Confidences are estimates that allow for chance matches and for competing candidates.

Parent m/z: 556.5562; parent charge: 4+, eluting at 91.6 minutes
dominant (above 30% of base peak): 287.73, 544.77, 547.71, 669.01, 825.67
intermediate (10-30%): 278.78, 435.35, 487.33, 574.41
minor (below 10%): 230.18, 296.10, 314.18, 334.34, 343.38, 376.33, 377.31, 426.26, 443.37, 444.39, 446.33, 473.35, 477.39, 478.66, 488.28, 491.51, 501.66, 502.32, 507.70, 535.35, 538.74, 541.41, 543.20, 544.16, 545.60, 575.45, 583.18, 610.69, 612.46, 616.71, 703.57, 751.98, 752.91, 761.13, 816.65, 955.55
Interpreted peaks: 825.67 b13^2, 669.01 b10^2, 287.73 y3^2, 574.41 y3 or y8^2, 435.35 y6-H2O^2, 477.39 y2, 444.39 y6^2, 761.13 b12^2, 376.33 y1, 816.65 b13-H2O^2, 377.31 y1 iso1
ID: (tmt)-DLVGMGHHFLPSEPTK(tmt) (99%)
Modifications: a TMT 6/10/11-plex tag on the N-terminus and a TMT 6/10/11-plex tag on K16
Mass error: +1.5 ppm
Matched intensity: 59%
Protein match: Polyhomeotic-like protein 2 (PHC2, Q8IXK0)
Protein positions: 778-793
Neutral mass: 2222.196 Da

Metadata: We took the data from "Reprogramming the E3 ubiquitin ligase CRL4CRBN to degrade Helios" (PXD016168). Species: Homo sapiens. Digested with trypsin. Data were collected with CID fragmentation on Orbitrap Fusion Lumos. Fragment m/z values are accurate only to about 0.5.